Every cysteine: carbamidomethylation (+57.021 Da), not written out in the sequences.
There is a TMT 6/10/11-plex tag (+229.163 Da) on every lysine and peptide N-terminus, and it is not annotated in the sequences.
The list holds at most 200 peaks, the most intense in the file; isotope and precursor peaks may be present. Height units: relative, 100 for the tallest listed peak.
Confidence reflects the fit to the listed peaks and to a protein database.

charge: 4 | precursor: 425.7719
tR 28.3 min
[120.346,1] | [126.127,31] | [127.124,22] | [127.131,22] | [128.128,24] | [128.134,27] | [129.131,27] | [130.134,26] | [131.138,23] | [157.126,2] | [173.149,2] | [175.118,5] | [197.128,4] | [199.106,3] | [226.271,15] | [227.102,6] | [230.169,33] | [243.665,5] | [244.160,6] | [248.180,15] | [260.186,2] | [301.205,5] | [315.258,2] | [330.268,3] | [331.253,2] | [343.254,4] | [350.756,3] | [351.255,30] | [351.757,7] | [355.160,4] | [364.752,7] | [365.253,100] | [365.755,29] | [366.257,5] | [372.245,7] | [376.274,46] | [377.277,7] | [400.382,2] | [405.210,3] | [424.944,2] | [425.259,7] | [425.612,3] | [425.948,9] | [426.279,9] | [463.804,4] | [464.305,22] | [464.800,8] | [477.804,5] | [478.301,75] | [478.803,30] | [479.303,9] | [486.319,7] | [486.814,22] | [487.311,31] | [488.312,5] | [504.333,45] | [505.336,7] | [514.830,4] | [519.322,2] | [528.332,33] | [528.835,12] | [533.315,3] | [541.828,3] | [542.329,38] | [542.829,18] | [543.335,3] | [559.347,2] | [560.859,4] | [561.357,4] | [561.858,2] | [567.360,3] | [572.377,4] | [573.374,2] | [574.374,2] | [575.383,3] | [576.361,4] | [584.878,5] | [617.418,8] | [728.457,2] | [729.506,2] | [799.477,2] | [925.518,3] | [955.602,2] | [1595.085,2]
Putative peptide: AAKPEQIQK
Est. probability: 99%
Mods: only the fixed ones
Chemical formula: C68[13C]12H137N16[15N]3O20
Theoretical neutral mass: 1699.0601 Da
Error: -0.9 ppm
Explained intensity: 71%
Bonds covered: 7 of 8
Neutral mass: 1699.058 Da
Order not fixed by the main ion series: P4-E5
Explained peaks: {"126.127": "reporter ion", "127.124": "reporter ion", "127.131": "reporter ion", "128.128": "reporter ion", "128.134": "reporter ion", "129.131": "reporter ion", "130.134": "reporter ion", "131.138": "reporter ion", "199.106": "internal PE-CO", "227.102": "internal PE", "230.169": "cleaved tag", "244.160": "y2-NH3++", "301.205": "b1", "355.160": "internal PEQ", "365.253": "b3++", "365.755": "b3++ iso1", "366.257": "b3++ iso2", "372.245": "b2", "376.274": "y1", "377.277": "y1 iso1", "478.301": "b5++", "478.803": "b5++ iso1", "479.303": "b5++ iso2", "486.319": "y2-H2O", "487.311": "y2-NH3", "488.312": "y2-NH3 iso1", "504.333": "y2", "505.336": "y2 iso1", "542.329": "b6++", "542.829": "b6++ iso1", "543.335": "b6++ iso2", "567.360": "precursor+++", "617.418": "y3", "728.457": "y4-NH3", "729.506": "b3", "955.602": "b5"}

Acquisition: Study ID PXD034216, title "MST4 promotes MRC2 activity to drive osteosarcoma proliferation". Derived from Homo sapiens. Cell pellets lysed in SDT buffer, FASP trypsin digestion, TMT 6-plex labelling, high-pH reverse-phase fractionation, nanoLC C18 separation, Orbitrap data-dependent top10 HCD acquisition in positive mode. Conditions of this sample: strain: SaOS-2; material: osteosarcoma cells; tmt mix: MST4 overexpression and empty vector control, three replicates each. Protease used: trypsin. The peptide ions were fragmented by HCD; the mass spectrometer was Orbitrap Fusion.